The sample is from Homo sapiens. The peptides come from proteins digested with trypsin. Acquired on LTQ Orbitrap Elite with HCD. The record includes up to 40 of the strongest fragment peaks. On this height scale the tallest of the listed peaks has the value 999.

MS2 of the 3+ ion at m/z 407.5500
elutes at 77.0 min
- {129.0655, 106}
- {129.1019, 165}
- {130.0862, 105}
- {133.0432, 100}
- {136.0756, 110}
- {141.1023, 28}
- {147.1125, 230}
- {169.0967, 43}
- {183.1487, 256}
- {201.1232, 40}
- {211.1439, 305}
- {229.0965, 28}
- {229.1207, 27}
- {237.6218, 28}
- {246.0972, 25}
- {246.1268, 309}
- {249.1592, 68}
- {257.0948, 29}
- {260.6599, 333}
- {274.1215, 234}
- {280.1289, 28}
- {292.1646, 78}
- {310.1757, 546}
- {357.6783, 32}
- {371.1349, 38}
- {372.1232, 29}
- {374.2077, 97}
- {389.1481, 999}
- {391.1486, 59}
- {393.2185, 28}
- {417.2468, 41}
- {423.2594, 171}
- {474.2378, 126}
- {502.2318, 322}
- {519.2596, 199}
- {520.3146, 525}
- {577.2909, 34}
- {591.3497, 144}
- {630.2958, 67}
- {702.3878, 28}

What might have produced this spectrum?
- C[Carbamidomethyl]LDLQAPLYK (very strong)

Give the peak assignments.
  389.1481 b3
  310.1757 y2
  520.3146 y4
  260.6599 y4 2+
  502.2318 b4
  246.1268 a2
  211.1439 int(PL)
  183.1487 int(PL-CO)
  274.1215 b2
  147.1125 y1
  423.2594 y3
  129.1019 y1-H2O
  591.3497 y5
  474.2378 a4
  136.0756 immonium Y
  130.0862 y1-NH3
  133.0432 a1
  374.2077 int(PLY)
  292.1646 y2-H2O
  630.2958 b5
  169.0967 int(AP)
  371.1349 b3-H2O
  141.1023 int(AP-CO)
  702.3878 y6-NH3

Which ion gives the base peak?
The ion at m/z 389.1481 is b3, corresponding to the first 3 residues (CLD), charge 1+.